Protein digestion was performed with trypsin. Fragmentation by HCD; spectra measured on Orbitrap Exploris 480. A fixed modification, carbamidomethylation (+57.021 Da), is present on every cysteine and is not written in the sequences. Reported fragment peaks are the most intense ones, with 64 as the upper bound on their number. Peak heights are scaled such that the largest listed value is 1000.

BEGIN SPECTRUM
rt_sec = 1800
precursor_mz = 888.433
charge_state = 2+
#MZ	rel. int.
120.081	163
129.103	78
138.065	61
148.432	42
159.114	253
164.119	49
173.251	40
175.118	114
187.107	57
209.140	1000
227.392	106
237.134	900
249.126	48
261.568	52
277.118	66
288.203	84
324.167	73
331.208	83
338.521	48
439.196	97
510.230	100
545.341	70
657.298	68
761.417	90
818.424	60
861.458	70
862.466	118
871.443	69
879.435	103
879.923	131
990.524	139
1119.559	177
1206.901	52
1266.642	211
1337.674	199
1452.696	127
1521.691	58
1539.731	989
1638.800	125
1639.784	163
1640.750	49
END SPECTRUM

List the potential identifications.
HVSDAFEQTSETIGVR
ID confidence: high, 99%
Alternative assignments: -

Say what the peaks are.
209.140 (a2) | 1539.731 (y14) | 237.134 (b2) | 159.114 (internal-VS-CO) | 1266.642 (y11) | 1337.674 (y12) | 1119.559 (y10) | 120.081 (immonium F) | 990.524 (y9) | 879.923 (p-NH3(2+)) | 1452.696 (y13) | 1638.800 (y15) | 862.466 (y8) | 175.118 (y1) | 879.435 (p-H2O(2+)) | 510.230 (b5) | 439.196 (b4) | 761.417 (y7) | 331.208 (y3) | 324.167 (b3) | 545.341 (y5) | 657.298 (b6) | 277.118 (internal-FE) | 187.107 (internal-VS) | 249.126 (internal-FE-CO)

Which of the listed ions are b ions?
b2, b3, b4, b5 and b6.

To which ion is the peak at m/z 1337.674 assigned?
The ion at m/z 1337.674 is y12, corresponding to the last 12 residues (AFEQTSETIGVR), charge 1+.